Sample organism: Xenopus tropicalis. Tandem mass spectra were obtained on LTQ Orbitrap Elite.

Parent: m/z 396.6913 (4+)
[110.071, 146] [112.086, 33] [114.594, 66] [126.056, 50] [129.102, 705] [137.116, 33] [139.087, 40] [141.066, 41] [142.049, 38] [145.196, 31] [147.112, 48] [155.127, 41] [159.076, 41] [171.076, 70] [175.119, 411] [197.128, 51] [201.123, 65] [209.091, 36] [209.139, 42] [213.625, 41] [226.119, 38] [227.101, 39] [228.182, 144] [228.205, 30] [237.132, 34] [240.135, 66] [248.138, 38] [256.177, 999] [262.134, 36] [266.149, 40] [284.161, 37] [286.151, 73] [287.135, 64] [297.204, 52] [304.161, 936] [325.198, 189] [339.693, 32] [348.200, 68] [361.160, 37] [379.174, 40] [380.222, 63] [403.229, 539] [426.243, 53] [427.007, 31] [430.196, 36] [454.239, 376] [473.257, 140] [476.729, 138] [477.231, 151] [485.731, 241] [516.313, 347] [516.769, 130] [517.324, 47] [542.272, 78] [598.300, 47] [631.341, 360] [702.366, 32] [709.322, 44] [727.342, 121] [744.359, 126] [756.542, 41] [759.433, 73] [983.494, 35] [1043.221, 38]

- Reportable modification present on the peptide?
  Yes, this peptide has phosphorylation on S3.

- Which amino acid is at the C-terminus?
  Residue: arginine (R).

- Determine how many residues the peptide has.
  Number of residues: 13.

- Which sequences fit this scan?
  RVS[Phospho]ESGEKDLVER (confidence 95%)

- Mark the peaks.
  256.177 (b2); 304.161 (y2); 403.229 (y3); 175.119 (y1); 454.239 (b4-H3PO4); 631.341 (y5); 516.313 (y4); 485.731 (b9-H3PO4^2+); 325.198 (b3-H3PO4); 228.182 (a2); 473.257 (y8^2+); 516.769 (y9^2+); 727.342 (b7-H3PO4); 542.272 (b10-H3PO4^2+); 286.151 (y2-H2O); 759.433 (y6); 287.135 (y2-NH3); 380.222 (y6^2+); 517.324 (y4 13C); 430.196 (internal GEKD); 112.086 (Imm-R-NH3)